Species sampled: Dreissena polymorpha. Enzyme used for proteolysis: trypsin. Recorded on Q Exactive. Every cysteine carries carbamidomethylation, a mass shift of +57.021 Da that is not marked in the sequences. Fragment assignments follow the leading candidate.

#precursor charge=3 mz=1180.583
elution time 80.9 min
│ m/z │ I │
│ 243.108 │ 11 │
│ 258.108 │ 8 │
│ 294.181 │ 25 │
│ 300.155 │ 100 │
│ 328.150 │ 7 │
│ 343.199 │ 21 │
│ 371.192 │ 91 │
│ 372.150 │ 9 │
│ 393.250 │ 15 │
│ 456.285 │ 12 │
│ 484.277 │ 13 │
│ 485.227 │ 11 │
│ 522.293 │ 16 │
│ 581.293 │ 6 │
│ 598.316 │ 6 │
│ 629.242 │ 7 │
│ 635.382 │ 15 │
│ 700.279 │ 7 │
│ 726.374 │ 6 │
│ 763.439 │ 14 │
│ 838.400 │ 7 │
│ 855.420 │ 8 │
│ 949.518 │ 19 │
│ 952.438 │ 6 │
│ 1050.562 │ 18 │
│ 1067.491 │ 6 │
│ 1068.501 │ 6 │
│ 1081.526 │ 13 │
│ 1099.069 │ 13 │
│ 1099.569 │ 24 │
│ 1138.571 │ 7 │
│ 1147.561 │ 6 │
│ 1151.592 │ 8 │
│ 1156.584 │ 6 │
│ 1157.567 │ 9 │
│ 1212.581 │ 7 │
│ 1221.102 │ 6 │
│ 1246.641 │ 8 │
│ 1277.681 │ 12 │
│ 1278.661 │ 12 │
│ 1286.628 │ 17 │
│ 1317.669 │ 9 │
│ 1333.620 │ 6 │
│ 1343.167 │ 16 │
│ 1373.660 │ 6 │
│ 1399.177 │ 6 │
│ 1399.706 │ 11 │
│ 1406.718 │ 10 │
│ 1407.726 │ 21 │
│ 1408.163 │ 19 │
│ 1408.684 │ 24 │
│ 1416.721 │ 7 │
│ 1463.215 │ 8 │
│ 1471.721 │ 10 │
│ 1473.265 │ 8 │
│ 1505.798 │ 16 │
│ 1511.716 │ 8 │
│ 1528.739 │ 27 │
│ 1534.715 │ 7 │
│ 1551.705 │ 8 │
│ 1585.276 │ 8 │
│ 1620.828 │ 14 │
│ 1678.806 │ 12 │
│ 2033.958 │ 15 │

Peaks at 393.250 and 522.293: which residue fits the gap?
Observed 129.043, residue mass 129.043, matched to glutamate (E).

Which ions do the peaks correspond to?
- y2 +FK, 294.181
- y3 +V, 393.250
- y4 +E, 522.293
- y5 +L, 635.382
- y6 +Q, 763.439
- y7 +W, 949.518
- y8 +T, 1050.562
- y10 +NL, 1277.681
- y11 +E, 1406.718
- y12 +V, 1505.798
- y13 +D, 1620.828
- y17++, 1099.069
- y18++ +D, 1156.584
- y19++ +E, 1221.102
- y20++ +M, 1286.628
- y21++ +I, 1343.167
- y23++ +QE, 1471.721
- y24++ +N, 1528.739
- y25++ +I, 1585.276
- b3 +ALD, 300.155
- b4 +A, 371.192
- b5 +I, 484.277
- b6 +N, 598.316
- b7 +Q, 726.374
- b8 +E, 855.420
- y19-NH3++, 1212.581
- y22-NH3++, 1399.177
- y23-NH3++, 1463.215
- b6-NH3, 581.293
- b8-NH3, 838.400
- b10-H2O, 1081.526
- a4, 343.199
- a5, 456.285
- int. NQ, 243.108
- int. QE, 258.108
- int. NQE, 372.150
- y17++ M+1, 1099.569

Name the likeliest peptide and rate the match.
- ALDAINQEIMEDERYKDVENLTWQLEVFK - 99%

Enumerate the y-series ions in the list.
y2, y3, y4, y5, y6, y7, y8, y10, y11, y12, y13, y17, y18, y19, y20, y21, y23, y24 and y25.

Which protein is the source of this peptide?
EF-hand domain-containing protein (DPMN_051188, A0A9D4CHF6), residues 54 to 82.

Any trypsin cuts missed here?
Yes: after R14 and K16 (2 in all).

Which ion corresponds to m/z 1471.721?
The annotation at m/z 1471.721 is y23++, which stands for the last 23 residues (QEIMEDERYKDVENLTWQLEVFK), charge 2+.